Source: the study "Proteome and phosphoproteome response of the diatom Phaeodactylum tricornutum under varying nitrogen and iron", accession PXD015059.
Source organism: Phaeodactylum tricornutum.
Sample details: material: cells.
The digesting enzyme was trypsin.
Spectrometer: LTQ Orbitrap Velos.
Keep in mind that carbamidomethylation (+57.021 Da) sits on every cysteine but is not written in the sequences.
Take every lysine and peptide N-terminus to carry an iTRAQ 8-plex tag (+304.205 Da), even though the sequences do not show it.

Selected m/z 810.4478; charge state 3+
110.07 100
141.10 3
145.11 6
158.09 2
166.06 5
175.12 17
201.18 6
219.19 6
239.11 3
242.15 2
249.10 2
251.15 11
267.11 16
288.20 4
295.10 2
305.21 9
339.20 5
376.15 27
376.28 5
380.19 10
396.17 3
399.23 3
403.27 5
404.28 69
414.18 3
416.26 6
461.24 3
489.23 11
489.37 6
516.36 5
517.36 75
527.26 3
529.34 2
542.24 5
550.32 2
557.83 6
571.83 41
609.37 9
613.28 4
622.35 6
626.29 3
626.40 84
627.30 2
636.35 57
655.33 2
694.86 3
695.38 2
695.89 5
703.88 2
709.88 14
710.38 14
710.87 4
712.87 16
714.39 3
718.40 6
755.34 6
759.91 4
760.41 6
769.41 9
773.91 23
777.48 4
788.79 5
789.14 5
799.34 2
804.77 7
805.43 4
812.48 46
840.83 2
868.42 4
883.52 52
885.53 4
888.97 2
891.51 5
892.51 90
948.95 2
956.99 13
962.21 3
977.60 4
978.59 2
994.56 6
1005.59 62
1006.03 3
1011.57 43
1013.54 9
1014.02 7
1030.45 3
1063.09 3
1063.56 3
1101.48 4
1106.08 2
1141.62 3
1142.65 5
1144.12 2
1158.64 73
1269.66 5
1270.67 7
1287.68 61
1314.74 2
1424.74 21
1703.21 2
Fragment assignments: {"y1 +R": 175.12, "y2 +L": 288.20, "y3 +Q": 416.26, "y4 +I": 529.34, "y5 +P": 626.40, "y6 +W": 812.48, "y7 +A": 883.52, "y8 +Q": 1011.57, "y9 +F": 1158.64, "y10 +E": 1287.68, "y11 +H": 1424.74, "y11(2+)": 712.87, "y12(2+) +I": 769.41, "y15(2+) +PYD": 956.99, "b1 +V": 404.28, "b2 +L": 517.36, "b4 +PY": 777.48, "b5 +D": 892.51, "b6 +I": 1005.59, "b7 +H": 1142.65, "b7(2+)": 571.83, "b8(2+) +E": 636.35, "b9(2+) +F": 709.88, "b10(2+) +Q": 773.91, "y1-17": 158.09, "y3-17": 399.23, "y5-17": 609.37, "y9-17": 1141.62, "y10-18": 1269.66, "y10-17": 1270.67, "y11-18(2+)": 703.88, "y12-18(2+)": 760.41, "a1": 376.28, "a2": 489.37, "a6": 977.60, "prec-17(3+)": 804.77, "HE-28 internal": 239.11, "IQ internal": 242.15, "HE-18 internal": 249.10, "IH internal": 251.15, "HE internal": 267.11, "PIQ internal": 339.20, "PYD internal": 376.15, "IHE internal": 380.19, "LPYD internal": 489.23, "IHEF internal": 527.26, "HEFQ internal": 542.24, "PYDIH internal": 626.29, "PYDIHE internal": 755.34, "H immonium": 110.07, "cleaved tag": 305.21, "b9(2+)+i": 710.38}
First choice: VLPYDIHEFQAWPIQLR
Match confidence: very high
Chemical formula: C109[13C]7H173N28[15N]O28 | Monoisotopic mass: 2428.3210 Da | Mass error: +0.2 ppm | Intensity explained: 87% | Bonds covered: 15 of 16 | Source protein: Heat shock protein Hsp70 (HSP70F, B7GE61) | Position in protein: 423-439 | Species: Phaeodactylum tricornutum | Order not shown by the fragments: P3-Y4